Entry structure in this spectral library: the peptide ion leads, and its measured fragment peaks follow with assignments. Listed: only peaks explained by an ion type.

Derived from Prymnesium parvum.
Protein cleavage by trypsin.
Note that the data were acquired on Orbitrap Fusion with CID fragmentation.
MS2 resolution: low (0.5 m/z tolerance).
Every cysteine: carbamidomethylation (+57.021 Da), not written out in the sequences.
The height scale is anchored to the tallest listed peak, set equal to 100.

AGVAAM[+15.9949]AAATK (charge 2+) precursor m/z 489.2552
(147.2) 19.04 [y1]
(228.2) 24.86 [b3]
(248.2) 14.45 [y2]
(299.1) 22.31 [b4]
(319.2) 28.11 [y3]
(390.2) 12.11 [y4]
(425.3) 11.58 [y9^2+]
(461.2) 9.54 [y5]
(480.3) 100.00 [p-H2O^2+]
(588.4) 10.33 [b7]
(608.3) 9.21 [y6]
(659.4) 17.58 [b8]
(679.4) 43.65 [y7]
(680.4) 13.18 [y7 M+1]
(750.6) 28.87 [y8]
(831.5) 13.46 [b10]
Reliability: near certain, 99%